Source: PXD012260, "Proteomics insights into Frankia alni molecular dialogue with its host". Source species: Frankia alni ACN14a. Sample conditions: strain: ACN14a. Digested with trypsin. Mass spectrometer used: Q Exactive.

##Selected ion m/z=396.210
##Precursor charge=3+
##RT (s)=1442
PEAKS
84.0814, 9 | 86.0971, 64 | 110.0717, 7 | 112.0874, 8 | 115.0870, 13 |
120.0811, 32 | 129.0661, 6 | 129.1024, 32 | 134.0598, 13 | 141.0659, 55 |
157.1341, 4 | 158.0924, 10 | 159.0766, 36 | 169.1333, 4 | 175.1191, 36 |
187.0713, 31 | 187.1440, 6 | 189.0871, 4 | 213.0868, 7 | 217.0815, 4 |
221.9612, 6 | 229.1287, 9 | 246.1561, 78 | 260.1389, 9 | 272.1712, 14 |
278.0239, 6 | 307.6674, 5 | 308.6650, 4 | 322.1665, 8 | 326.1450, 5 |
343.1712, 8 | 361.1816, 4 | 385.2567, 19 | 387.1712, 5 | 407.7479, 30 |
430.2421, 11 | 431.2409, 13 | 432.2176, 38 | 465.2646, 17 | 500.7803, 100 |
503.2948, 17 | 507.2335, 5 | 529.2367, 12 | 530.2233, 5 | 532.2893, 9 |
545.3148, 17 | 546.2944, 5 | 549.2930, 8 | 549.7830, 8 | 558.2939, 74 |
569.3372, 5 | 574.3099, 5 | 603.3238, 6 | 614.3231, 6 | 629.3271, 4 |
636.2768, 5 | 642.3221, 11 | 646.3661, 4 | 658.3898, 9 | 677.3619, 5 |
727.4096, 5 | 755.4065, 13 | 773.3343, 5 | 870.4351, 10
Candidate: ADADRIIGEAR
Assignment confidence: 99%
Formula: C48H83N17O18
Calculated monoisotopic mass: 1185.6102 Da
Share of listed intensity explained: 60%
Backbone bonds with an ion: 9 of 10
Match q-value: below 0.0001
Species: Frankia alni
Order taken from the database: G8-E9
Assignments: y9 2+ 500.78, y2 246.16, y10 2+ 558.29, imm L/I 86.10, y4 432.22, a2 159.08, y1 175.12, b2 187.07, y7 2+ 407.75, y8 2+ 465.26, b7 755.41, b5 529.24, b6 642.32, y1-NH3 158.09, y6 658.39, y2-NH3 229.13, y10-H2O 2+ 549.29, imm R-NH3 112.09, ADR internal 343.17, y10-NH3 2+ 549.78, a6 614.32, a7 727.41